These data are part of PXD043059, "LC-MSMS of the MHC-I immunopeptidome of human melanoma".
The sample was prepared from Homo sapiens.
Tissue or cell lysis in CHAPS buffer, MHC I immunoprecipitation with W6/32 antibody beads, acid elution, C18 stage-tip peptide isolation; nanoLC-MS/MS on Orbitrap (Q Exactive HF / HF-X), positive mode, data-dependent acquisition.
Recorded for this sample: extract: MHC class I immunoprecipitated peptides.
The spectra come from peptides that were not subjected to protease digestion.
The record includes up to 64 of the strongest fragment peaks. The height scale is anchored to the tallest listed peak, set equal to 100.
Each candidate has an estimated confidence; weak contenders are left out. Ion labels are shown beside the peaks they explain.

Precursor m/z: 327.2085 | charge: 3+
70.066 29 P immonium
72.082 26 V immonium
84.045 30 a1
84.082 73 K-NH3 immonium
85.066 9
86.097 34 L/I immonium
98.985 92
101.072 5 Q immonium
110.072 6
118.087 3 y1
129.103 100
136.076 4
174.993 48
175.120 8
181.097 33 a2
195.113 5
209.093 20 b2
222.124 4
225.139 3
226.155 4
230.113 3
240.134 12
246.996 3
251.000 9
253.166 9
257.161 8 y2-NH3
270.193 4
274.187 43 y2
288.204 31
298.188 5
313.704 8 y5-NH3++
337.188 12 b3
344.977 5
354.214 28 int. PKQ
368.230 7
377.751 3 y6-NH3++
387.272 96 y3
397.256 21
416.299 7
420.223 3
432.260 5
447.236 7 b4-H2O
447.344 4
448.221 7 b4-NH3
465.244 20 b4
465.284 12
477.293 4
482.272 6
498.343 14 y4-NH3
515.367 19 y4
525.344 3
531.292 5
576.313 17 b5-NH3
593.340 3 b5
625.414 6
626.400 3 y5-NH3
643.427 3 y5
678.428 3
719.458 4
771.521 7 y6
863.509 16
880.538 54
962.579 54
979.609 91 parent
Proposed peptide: [Gln->pyro-Glu]-QPKQKIRV - 0.99
PTMs: cyclisation to pyroglutamate on the N-terminus
Molecular formula: C44H78N14O11
Precursor error: +6.3 ppm
Explained intensity: 53%
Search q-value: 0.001
Protein: snRNA-activating protein complex subunit 1 (SNAPC1, Q16533)
Location: 92-99